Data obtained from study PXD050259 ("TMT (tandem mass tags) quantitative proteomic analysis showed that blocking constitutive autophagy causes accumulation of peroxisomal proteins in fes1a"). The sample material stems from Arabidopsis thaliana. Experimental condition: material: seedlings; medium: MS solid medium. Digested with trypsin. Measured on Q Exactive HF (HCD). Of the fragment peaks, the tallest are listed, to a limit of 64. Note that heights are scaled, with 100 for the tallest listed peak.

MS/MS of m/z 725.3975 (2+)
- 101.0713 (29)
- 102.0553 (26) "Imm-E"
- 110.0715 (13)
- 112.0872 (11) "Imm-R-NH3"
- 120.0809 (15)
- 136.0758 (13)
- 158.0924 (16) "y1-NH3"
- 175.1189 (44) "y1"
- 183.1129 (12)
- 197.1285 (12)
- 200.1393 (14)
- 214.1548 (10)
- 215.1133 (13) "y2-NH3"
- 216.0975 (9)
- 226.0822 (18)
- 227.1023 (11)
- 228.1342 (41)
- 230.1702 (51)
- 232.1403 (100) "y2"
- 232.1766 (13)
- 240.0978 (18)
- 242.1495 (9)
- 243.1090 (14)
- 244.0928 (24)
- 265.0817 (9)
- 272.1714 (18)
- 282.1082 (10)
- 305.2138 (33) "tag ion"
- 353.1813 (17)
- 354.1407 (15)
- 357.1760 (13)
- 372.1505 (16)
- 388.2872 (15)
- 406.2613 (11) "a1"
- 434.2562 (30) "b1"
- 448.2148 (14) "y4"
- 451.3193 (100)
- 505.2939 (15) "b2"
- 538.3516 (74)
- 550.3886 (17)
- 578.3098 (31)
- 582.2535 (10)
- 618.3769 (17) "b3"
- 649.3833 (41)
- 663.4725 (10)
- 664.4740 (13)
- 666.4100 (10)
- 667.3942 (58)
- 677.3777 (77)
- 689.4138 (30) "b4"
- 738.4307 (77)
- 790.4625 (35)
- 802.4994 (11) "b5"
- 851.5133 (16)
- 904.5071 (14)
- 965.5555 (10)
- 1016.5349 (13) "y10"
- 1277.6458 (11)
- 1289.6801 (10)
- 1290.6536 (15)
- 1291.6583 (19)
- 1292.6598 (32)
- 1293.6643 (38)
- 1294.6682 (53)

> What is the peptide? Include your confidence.
1. [TMTpro]-EALAIAETDGR (99%)

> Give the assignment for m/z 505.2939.
m/z 505.2939 is due to b2, that is, the first 2 residues (EA), charge 1+.

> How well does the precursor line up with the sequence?
From the calculated m/z, 725.3971, an error of +0.6 ppm follows.

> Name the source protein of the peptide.
TatD related DNase (At3g52390, A0A654FF54), residues 62 to 72; the same sequence is also encoded elsewhere (other genes: 3).

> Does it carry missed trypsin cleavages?
Zero missed sites.